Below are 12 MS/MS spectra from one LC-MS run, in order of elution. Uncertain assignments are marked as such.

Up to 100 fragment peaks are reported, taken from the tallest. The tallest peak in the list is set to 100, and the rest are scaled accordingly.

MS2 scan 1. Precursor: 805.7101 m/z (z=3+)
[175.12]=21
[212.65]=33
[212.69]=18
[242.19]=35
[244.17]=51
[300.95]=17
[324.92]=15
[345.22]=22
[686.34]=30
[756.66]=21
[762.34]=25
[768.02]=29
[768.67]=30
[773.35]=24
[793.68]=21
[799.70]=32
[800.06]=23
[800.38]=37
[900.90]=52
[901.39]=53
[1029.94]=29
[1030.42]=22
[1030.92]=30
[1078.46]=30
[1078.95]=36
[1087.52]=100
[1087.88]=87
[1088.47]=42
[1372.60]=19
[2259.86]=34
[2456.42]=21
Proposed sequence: IKN[Deamidated]GSNPETTTSGGC[Carbamidomethyl]HSPEDTPK
Probability correct: 75%
Competing matches: IKNGSNPETTTSGGC[Carbamidomethyl]HSPEDTPK via the M+1 peak [10%]
The extra dalton could be deamidation or an isotope peak.
Source protein: Golgin subfamily A member 2 (GOLGA2, Q08379)
Observed mass: 2414.108 Da
Fragment matches, assuming the first:
- 244.17: y2
- 345.22: y3
- 686.34: y6
- 1372.60: y13
- 900.90: y17(2+)
- 1029.94: y20(2+)
- 242.19: b2
- 1078.46: y21-H2O(2+)
- 1078.95: y21-NH3(2+)
- 799.70: parent-H2O(3+)

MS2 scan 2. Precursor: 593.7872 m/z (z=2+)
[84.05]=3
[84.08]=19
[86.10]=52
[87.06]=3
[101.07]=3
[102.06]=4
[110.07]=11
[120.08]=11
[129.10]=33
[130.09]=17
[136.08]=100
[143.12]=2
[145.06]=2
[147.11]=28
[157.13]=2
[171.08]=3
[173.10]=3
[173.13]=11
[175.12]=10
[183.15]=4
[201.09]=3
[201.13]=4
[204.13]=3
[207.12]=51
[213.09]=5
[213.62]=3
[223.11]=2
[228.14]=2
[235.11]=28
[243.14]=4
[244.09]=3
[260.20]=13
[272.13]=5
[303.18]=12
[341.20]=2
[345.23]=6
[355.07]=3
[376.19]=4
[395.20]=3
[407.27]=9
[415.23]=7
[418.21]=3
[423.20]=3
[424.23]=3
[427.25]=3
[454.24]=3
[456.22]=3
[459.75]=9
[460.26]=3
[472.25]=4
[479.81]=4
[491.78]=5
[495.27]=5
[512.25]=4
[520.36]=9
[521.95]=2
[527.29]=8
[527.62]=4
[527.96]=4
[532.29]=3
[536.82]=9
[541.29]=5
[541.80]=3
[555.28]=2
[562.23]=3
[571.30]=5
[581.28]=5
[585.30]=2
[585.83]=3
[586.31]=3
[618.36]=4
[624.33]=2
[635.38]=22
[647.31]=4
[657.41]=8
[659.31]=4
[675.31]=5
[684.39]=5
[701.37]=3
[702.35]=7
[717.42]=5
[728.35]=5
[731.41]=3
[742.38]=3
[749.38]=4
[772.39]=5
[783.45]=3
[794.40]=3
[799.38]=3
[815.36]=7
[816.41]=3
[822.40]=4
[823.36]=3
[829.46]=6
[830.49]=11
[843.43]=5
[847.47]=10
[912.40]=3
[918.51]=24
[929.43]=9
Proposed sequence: SGLNSFYDQR
Probability correct: 80%
Competing matches: none
Observed mass: 1185.560 Da
Fragment matches:
- 175.12: y1
- 303.18: y2
- 418.21: y3
- 581.28: y4
- 728.35: y5
- 815.36: y6
- 929.43: y7
- 145.06: b2
- 912.40: y7-NH3
- 84.05: imm. Q-NH3
- 86.10: imm. L/I
- 87.06: imm. N
- 101.07: imm. Q
- 120.08: imm. F
- 136.08: imm. Y

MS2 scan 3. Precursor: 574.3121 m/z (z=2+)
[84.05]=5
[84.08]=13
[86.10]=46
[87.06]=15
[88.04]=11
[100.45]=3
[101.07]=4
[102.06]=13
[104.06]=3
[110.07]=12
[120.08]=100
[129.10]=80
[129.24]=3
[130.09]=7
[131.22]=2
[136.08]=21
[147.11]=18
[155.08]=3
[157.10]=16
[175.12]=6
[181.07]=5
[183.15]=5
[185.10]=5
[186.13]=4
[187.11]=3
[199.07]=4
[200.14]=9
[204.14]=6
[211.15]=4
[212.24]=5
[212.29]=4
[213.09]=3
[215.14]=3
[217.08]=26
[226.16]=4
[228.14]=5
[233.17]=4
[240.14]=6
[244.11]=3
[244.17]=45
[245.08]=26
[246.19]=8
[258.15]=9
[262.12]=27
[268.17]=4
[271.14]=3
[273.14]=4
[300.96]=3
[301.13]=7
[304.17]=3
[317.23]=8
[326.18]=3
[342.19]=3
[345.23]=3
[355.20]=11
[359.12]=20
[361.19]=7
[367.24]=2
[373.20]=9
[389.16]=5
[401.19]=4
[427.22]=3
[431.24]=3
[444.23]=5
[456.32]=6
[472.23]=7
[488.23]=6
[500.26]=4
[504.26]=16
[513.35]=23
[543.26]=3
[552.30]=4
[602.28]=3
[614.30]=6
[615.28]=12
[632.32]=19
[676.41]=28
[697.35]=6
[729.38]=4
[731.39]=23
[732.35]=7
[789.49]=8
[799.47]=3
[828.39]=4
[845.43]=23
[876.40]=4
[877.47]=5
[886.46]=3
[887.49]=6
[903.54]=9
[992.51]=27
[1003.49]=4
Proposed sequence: DENLYGPIVK
Probability correct: 99%
Competing matches: none
Intensity explained: 39%
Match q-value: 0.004
Source protein: Protein O-glucosyltransferase 2 (POGLUT2, Q6UW63)
Observed mass: 1146.610 Da
Fragment matches:
- 147.11: y1
- 246.19: y2
- 456.32: y4
- 513.35: y5
- 676.41: y6
- 789.49: y7
- 903.54: y8
- 245.08: b2
- 359.12: b3
- 129.10: y1-H2O
- 130.09: y1-NH3
- 88.04: a1
- 217.08: a2
- 367.24: int GPIV
- 84.05: imm. E-H2O
- 84.08: imm. K-NH3
- 86.10: imm. L/I
- 87.06: imm. N
- 102.06: imm. E
- 136.08: imm. Y

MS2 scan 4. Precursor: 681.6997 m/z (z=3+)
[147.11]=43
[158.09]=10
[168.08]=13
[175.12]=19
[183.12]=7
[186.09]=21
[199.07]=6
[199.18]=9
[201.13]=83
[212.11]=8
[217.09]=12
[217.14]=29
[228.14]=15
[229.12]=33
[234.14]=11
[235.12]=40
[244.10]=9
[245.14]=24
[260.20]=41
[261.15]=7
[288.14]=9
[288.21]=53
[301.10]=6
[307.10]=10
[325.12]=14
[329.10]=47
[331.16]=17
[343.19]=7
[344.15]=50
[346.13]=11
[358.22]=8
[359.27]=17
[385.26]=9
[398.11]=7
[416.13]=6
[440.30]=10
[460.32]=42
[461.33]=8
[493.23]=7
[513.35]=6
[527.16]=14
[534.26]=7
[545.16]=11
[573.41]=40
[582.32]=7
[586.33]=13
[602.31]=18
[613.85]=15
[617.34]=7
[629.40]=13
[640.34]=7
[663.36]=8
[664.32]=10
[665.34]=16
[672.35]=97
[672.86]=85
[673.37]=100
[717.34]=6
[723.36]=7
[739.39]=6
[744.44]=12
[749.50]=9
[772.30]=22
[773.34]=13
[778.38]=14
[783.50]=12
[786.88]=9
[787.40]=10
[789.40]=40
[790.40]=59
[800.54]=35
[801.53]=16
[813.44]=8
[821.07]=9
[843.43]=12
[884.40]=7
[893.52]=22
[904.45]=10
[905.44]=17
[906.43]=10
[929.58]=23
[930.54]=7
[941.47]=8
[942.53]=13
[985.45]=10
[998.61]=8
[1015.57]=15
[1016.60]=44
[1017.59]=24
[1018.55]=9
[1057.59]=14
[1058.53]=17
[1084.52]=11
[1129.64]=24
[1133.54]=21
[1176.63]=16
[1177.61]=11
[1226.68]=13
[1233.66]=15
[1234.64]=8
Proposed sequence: MILIQDGSQN[Deamidated]TNVDKPLR
Probability correct: 75%
Competing matches: none
Observed mass: 2042.077 Da
Fragment matches:
- 175.12: y1
- 288.21: y2
- 385.26: y3
- 513.35: y4
- 942.53: y8
- 665.34: y12(2+)
- 786.88: y14(2+)
- 843.43: y15(2+)
- 245.14: b2
- 358.22: b3
- 158.09: y1-NH3
- 778.38: y14-NH3(2+)
- 582.32: b5-NH3
- 217.14: a2

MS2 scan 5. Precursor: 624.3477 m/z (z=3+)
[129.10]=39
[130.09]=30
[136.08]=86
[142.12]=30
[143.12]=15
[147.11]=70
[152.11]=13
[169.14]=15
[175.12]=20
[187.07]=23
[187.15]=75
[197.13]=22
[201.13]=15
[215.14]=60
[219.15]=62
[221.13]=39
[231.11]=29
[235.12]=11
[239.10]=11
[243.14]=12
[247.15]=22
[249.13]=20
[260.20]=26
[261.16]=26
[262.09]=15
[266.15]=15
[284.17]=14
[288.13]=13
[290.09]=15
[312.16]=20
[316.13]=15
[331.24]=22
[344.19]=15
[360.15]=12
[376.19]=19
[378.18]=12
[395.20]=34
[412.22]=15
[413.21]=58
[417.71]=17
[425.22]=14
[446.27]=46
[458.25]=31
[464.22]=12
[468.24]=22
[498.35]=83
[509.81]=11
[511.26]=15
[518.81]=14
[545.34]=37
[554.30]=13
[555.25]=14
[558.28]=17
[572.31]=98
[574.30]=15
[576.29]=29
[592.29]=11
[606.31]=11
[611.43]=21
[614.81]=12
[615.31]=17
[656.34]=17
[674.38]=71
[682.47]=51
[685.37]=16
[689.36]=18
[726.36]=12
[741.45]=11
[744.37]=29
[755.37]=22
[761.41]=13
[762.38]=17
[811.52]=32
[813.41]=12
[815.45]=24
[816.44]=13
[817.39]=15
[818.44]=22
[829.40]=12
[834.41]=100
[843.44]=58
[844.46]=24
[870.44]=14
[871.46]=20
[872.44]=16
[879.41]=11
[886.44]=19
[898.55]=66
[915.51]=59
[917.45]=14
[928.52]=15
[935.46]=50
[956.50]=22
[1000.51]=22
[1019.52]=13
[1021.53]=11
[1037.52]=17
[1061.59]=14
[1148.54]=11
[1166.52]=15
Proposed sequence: SSGRPTASVIPSGVEWIK
Probability correct: 90%
Competing matches: none
Intensity explained: 22%
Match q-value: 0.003
Source protein: Sulfide:quinone oxidoreductase, mitochondrial (SQOR, Q9Y6N5)
Observed mass: 1870.021 Da
Fragment matches:
- 147.11: y1
- 260.20: y2
- 446.27: y3
- 674.38: y5
- 818.44: y7
- 915.51: y8
- 458.25: y8(2+)
- 744.37: b8
- 843.44: b9
- 956.50: b10
- 129.10: y1-H2O
- 130.09: y1-NH3
- 685.37: y13-NH3(2+)
- 726.36: b8-H2O
- 413.21: b9-H2O(2+)

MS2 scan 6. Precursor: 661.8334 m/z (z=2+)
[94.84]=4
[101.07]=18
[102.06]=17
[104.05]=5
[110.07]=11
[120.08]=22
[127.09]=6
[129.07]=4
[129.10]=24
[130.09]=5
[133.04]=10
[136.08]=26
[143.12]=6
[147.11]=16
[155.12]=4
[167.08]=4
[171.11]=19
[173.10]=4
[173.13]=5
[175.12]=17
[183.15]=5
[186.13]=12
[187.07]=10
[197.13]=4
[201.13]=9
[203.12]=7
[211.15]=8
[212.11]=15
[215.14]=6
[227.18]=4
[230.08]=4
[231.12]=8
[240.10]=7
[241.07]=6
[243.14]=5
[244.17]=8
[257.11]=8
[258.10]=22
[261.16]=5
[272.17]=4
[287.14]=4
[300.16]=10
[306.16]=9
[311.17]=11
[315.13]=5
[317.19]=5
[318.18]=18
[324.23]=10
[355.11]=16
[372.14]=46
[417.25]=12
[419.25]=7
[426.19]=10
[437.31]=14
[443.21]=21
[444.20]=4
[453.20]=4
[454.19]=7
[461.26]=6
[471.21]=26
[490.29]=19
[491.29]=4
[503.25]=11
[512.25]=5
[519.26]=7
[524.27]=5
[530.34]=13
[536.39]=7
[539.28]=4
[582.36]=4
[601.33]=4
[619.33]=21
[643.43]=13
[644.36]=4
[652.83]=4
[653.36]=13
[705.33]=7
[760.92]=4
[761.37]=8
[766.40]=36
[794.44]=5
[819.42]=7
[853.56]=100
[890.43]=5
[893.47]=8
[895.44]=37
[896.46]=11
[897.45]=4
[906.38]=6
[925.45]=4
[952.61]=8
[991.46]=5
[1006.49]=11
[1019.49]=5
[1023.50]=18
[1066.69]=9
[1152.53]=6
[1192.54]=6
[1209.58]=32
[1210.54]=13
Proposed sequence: IGEQEFEALMR
Probability correct: 99%
Competing matches: none
Intensity explained: 31%
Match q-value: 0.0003
Source protein: Alpha-adducin (ADD1, P35611)
Observed mass: 1321.652 Da
Fragment matches:
- 175.12: y1
- 306.16: y2
- 419.25: y3
- 490.29: y4
- 619.33: y5
- 766.40: y6
- 895.44: y7
- 1023.50: y8
- 512.25: y8(2+)
- 1152.53: y9
- 1209.58: y10
- 171.11: b2
- 300.16: b3
- 1006.49: y8-NH3
- 503.25: y8-H2O(2+)
- 1192.54: y10-NH3
- 143.12: a2
- 272.17: a3
- 652.83: parent-H2O(2+)
- 315.13: int GEQ
- 101.07: imm. Q
- 102.06: imm. E
- 104.05: imm. M
- 120.08: imm. F

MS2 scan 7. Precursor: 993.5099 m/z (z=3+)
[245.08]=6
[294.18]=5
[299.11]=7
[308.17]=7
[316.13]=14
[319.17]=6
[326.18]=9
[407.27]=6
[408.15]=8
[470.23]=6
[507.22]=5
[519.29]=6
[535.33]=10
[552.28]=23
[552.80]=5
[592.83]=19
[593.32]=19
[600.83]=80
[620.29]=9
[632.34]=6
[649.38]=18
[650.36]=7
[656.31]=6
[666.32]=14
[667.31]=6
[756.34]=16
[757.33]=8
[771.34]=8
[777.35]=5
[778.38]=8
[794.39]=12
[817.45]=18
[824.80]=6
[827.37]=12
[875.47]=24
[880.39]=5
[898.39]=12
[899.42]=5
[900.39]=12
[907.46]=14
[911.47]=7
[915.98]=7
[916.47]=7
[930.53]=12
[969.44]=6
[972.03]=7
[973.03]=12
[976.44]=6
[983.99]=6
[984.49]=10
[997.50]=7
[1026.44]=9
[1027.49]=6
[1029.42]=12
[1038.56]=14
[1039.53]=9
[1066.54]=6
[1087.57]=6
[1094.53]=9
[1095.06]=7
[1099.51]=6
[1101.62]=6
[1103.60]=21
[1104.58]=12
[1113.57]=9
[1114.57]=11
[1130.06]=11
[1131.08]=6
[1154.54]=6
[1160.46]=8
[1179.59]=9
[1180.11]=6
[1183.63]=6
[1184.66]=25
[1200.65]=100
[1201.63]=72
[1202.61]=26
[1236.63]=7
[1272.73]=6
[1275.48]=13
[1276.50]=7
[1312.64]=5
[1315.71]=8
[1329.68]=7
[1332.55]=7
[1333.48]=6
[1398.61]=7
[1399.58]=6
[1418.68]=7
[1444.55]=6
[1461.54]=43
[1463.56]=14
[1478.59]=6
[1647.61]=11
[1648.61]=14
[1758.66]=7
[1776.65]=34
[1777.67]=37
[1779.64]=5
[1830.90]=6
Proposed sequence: EDYVLVAGHYPVWSIAEHGPTHC[Carbamidomethyl]LVK via the M+1 peak
Probability correct: 55%
Competing matches: none
Observed mass: 2977.508 Da (M+1 peak)
Fragment matches:
- 519.29: y4
- 911.47: y8
- 1830.90: y16
- 915.98: y16(2+)
- 997.50: y17(2+)
- 1094.53: y19(2+)
- 1130.06: y20(2+)
- 1179.59: y21(2+)
- 245.08: b2
- 408.15: b3
- 507.22: b4
- 620.29: b5
- 984.49: b9
- 907.46: y16-NH3(2+)

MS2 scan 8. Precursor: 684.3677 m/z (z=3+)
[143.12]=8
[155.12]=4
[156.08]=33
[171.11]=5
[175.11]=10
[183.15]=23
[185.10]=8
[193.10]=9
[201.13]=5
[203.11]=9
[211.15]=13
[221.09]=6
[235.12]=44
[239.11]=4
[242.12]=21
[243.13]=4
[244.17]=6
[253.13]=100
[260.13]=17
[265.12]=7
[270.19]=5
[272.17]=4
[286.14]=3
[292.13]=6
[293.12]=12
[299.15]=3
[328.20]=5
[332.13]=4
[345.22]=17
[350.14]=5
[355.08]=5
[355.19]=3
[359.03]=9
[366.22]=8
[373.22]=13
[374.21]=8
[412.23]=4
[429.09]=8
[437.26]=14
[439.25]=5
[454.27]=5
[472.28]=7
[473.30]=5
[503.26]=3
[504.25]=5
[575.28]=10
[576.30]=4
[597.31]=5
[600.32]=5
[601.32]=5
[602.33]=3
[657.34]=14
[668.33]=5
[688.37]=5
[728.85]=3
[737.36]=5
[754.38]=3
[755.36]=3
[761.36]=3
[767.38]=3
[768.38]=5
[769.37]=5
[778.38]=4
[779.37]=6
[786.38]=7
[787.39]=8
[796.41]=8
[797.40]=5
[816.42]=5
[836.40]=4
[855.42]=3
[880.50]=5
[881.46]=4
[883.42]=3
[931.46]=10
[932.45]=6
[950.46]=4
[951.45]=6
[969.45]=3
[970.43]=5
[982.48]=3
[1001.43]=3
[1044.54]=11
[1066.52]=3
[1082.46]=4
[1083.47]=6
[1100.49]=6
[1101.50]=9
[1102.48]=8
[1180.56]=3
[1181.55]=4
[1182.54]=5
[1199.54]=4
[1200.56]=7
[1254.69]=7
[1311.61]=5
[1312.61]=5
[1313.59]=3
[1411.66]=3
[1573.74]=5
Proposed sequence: PSNIGQAQPIIDQLAEEAR via the M+1 peak
Probability correct: 90%
Competing matches: none
Intensity explained: 12%
Observed mass: 2050.081 Da (M+1 peak)
Fragment matches:
- 504.25: y4
- 575.28: y5
- 688.37: y6
- 816.42: y7
- 931.46: y8
- 1044.54: y9
- 1254.69: y11
- 185.10: b2
- 412.23: b4
- 597.31: b6
- 668.33: b7
- 796.41: b8
- 778.38: b8-H2O
- 779.37: b8-NH3

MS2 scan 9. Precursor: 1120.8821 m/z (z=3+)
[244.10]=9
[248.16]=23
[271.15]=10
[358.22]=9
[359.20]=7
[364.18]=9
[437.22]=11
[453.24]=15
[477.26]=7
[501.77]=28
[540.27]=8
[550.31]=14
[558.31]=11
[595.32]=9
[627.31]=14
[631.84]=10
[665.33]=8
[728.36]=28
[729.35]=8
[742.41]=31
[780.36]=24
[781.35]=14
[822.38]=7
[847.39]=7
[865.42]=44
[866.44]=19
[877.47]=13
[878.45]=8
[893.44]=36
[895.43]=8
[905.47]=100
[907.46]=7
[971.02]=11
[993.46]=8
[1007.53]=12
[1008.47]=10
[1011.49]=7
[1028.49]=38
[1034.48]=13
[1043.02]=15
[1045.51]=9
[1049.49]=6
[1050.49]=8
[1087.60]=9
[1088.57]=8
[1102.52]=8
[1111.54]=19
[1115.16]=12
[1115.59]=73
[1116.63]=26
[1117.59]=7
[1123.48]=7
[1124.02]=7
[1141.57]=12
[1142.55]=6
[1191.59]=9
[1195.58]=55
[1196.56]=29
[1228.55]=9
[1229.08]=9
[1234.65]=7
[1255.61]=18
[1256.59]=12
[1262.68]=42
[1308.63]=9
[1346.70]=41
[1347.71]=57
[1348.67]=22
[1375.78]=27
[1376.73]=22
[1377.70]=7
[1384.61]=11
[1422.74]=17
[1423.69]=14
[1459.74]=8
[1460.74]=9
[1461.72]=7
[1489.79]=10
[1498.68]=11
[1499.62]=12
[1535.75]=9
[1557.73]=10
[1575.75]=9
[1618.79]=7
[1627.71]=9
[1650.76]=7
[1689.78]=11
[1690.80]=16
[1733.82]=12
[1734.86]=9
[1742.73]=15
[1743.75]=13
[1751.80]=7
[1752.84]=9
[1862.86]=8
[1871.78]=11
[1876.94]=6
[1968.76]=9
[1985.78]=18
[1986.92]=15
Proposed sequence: GLMPGLTFSNELISRDEGLHC[Carbamidomethyl]DFAC[Carbamidomethyl]LMFK via the M+2 peak
Probability correct: 45%
Competing matches: none
Observed mass: 3359.624 Da (M+2 peak)
Fragment matches:
- 1498.68: y12
- 1627.71: y13
- 1742.73: y14
- 1460.74: b14
- 866.44: b16(2+)

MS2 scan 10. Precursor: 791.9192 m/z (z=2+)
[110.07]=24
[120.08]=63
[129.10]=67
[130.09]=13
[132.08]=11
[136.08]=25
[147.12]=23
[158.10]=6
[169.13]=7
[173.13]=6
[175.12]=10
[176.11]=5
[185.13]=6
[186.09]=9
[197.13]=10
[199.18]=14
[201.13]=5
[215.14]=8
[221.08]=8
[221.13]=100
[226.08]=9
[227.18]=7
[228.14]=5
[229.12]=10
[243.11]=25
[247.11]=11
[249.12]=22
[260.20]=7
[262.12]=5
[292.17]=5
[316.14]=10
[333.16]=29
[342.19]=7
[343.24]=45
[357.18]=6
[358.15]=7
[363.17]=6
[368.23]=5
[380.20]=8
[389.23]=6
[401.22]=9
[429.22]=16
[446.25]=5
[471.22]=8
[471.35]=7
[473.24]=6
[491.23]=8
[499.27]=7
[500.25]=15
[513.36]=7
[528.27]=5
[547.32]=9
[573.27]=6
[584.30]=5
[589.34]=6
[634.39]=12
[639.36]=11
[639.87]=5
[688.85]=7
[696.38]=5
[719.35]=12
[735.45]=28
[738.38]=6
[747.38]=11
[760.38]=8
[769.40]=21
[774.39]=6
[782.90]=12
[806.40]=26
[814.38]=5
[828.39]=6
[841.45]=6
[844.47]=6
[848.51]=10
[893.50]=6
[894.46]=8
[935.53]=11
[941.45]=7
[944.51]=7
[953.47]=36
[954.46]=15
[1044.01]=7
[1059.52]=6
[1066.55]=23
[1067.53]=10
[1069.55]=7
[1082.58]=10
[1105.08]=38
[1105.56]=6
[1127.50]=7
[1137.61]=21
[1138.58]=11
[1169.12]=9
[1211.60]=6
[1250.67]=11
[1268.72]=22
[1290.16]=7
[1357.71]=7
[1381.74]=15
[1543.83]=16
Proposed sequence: QGFLALFSGDTGEIK
Probability correct: 99%
Competing matches: none
Intensity explained: 30%
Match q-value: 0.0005
Source protein: RuvB-like 2 (RUVBL2, Q9Y230)
Observed mass: 1581.824 Da
Fragment matches:
- 147.12: y1
- 260.20: y2
- 446.25: y4
- 547.32: y5
- 719.35: y7
- 806.40: y8
- 953.47: y9
- 1066.55: y10
- 1250.67: y12
- 186.09: b2
- 333.16: b3
- 129.10: y1-H2O
- 130.09: y1-NH3
- 316.14: b3-NH3
- 429.22: b4-NH3
- 499.27: b5-H2O
- 500.25: b5-NH3
- 782.90: parent-H2O(2+)
- 120.08: imm. F

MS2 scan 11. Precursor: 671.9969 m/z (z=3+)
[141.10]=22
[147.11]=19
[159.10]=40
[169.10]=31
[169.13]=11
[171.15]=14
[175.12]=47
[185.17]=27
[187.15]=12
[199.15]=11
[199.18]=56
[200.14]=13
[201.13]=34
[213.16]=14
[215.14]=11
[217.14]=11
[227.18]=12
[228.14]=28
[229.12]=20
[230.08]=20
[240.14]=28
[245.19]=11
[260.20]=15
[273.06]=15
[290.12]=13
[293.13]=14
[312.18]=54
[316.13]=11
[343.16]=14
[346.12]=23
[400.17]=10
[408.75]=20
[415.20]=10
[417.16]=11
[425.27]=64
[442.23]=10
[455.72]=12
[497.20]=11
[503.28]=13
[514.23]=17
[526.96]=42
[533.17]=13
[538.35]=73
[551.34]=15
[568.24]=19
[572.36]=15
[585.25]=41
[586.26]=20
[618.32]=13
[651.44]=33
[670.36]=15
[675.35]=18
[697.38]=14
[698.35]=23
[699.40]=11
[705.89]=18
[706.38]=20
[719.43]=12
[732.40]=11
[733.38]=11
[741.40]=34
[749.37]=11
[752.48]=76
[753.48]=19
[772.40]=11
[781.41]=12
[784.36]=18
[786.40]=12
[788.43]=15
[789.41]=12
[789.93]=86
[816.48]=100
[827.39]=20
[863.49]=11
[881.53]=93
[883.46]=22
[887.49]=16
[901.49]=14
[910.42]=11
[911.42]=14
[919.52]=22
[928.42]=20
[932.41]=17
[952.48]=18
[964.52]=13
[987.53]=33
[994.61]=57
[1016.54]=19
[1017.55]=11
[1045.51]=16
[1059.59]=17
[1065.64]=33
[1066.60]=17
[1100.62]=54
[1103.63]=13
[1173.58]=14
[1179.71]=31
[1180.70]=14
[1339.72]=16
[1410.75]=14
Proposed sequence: C[Pyro-carbamidomethyl]EYPAAC[Carbamidomethyl]NALETLLIHR
Probability correct: 75%
Competing matches: none
Observed mass: 2012.969 Da
Fragment matches:
- 175.12: y1
- 312.18: y2
- 425.27: y3
- 538.35: y4
- 651.44: y5
- 752.48: y6
- 881.53: y7
- 994.61: y8
- 1065.64: y9
- 1179.71: y10
- 1339.72: y11
- 670.36: y11(2+)
- 1410.75: y12
- 705.89: y12(2+)
- 741.40: y13(2+)
- 789.93: y14(2+)
- 526.96: y14(3+)
- 273.06: b2
- 533.17: b4
- 697.38: y12-NH3(2+)
- 732.40: y13-H2O(2+)
- 781.41: y14-NH3(2+)
- 911.42: b16-H2O(2+)
- 240.14: int PAA
- 346.12: int AC[Carbamidomethyl]N
- 400.17: int PAAC[Carbamidomethyl]

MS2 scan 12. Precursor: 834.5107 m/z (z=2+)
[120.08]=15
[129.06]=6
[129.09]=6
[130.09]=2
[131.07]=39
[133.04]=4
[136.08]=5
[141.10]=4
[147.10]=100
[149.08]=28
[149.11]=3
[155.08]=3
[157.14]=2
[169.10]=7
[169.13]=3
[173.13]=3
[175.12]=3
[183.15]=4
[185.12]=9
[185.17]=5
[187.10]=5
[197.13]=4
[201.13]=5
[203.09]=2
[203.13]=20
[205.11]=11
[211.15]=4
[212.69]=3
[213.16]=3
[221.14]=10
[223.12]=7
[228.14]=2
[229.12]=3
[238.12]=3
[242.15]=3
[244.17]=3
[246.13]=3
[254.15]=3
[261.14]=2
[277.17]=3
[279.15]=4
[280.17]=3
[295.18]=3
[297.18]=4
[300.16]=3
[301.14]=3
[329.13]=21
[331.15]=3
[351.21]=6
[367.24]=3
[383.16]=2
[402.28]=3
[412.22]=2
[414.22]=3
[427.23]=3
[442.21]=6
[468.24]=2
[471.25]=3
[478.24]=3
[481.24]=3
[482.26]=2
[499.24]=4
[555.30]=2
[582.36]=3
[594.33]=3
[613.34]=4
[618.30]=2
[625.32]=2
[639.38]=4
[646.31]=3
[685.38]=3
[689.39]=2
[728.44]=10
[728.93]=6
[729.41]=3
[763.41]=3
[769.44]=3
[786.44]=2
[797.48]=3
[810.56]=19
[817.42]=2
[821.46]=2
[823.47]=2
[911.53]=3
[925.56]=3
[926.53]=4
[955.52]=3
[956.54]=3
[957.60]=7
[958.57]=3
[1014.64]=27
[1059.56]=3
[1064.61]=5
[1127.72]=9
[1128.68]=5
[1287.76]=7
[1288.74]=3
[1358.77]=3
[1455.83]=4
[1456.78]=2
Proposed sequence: LVPAC[Carbamidomethyl]IGFPVLVALAK
Probability correct: 99%
Competing matches: none
Intensity explained: 21%
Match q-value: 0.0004
Source protein: Signal peptide peptidase (HM13, Q8TCT9)
Observed mass: 1667.007 Da
Fragment matches:
- 402.28: y4
- 810.56: y8
- 957.60: y9
- 1014.64: y10
- 1127.72: y11
- 1287.76: y12
- 1358.77: y13
- 1455.83: y14
- 728.44: y14(2+)
- 213.16: b2
- 955.52: b9
- 130.09: y1-NH3
- 201.13: y2-NH3
- 769.44: y15-NH3(2+)
- 185.17: a2
- 120.08: imm. F
- 133.04: imm. C(cam)

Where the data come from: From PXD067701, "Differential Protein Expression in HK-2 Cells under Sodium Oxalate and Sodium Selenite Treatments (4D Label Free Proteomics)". Material from Homo sapiens was analysed. Peptides were generated by digestion with trypsin. Instrument: Q Exactive; fragmentation: HCD.